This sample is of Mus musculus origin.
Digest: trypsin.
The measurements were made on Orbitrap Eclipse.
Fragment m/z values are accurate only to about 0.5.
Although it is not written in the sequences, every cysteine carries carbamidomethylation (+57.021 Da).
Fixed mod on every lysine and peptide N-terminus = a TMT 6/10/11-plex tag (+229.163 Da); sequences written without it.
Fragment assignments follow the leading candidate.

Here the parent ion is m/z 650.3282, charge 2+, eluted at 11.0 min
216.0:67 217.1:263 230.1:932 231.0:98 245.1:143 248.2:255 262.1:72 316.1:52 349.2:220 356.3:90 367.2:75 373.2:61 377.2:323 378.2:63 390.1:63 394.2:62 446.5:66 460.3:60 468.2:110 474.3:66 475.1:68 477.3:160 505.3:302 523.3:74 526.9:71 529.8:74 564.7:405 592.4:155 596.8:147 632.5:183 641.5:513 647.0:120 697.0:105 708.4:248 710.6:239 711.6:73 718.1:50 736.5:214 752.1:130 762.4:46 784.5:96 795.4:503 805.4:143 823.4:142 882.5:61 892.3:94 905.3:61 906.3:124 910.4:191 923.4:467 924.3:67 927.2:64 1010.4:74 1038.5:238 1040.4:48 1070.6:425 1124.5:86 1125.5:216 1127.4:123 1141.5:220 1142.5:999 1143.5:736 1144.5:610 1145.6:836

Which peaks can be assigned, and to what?
y2 at 262.1; y3 at 390.1; y7 at 708.4; y8 at 795.4; y9 at 923.4; b1 at 377.2; b2 at 505.3; b3 at 592.4; b5 at 736.5; b6 at 823.4; b7 at 910.4; b8 at 1038.5; b9 at 1125.5; y2-NH3 at 245.1; y3-NH3 at 373.2; y4-NH3 at 460.3; y9-NH3 at 906.3; b4-NH3 at 632.5; b6-H2O at 805.4; a1 at 349.2; a7 at 882.5; y4 or a2 at 477.3; p-H2O^2 at 641.5; b1 iso1 at 378.2; y9 iso1 at 924.3

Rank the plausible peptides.
FQSGSSSQSR [secure, 99%]

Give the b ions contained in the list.
b1, b2, b3, b5, b6, b7, b8 and b9.

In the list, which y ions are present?
y2, y3, y7, y8 and y9.